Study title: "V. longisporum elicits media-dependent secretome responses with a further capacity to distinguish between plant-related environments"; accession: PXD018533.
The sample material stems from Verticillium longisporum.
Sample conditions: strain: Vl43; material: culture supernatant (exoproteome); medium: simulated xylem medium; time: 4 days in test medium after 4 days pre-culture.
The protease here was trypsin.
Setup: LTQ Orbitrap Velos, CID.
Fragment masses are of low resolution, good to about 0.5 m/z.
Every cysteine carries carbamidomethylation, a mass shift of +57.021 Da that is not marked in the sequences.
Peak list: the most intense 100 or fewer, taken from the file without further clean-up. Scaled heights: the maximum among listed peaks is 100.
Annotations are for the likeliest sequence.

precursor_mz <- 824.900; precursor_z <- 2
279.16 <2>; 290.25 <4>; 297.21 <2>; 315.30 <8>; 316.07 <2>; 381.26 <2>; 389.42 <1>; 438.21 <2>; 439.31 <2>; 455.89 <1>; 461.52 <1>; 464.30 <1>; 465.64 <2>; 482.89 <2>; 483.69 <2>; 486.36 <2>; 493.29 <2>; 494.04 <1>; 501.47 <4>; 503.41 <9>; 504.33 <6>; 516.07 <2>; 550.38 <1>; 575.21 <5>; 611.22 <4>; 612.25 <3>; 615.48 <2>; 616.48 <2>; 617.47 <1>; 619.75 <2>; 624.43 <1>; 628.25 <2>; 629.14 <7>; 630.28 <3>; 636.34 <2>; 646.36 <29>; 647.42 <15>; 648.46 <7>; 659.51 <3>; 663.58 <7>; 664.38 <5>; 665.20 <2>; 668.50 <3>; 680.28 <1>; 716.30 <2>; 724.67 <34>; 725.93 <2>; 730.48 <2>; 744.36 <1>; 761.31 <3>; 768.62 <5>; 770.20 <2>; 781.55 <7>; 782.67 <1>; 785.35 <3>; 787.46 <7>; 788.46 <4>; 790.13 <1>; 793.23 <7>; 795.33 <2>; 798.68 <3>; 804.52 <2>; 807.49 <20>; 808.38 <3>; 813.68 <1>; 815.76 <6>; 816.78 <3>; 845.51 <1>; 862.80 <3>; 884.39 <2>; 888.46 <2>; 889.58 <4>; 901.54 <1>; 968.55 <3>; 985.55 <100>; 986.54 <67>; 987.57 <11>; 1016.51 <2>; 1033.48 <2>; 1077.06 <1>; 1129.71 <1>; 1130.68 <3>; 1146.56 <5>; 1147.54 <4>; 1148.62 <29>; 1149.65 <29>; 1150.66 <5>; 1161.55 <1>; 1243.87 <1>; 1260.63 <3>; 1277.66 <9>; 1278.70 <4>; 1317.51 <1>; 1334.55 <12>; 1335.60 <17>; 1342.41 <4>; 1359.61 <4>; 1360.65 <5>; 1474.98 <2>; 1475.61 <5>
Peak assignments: 985.55 is y9; 986.54 is y9 isotope; 724.67 is y13++; 646.36 is b6-H2O; 1148.62 is y10; 647.42 is b6-H2O isotope; 1334.55 is y12; 1277.66 is y11; 503.41 is y4; 315.30 is b3; 787.46 is y7; 1146.56 is b11; 664.38 is b6; 290.25 is y2; 1278.70 is y11 isotope; 788.46 is y7 isotope; 1359.61 is b13; 1147.54 is b11 isotope; 761.31 is b7; 1130.68 is y10-H2O; 968.55 is y9-NH3; 888.46 is y8; 1016.51 is b10-NH3; 665.20 is b6 isotope; 486.36 is y4-NH3
Candidates, best first:
1. NSIGQ(+0.98)YPTGNINVDR: secure
Modified residues: deamidation on Q5
Elemental formula: C69H109N21O26
Calculated monoisotopic mass: 1647.7853 Da
Matched intensity: 58%
Bonds covered: 9 of 14
Stretches of unproven order: N1-S2, G9-I11, N12-V13, D14-R15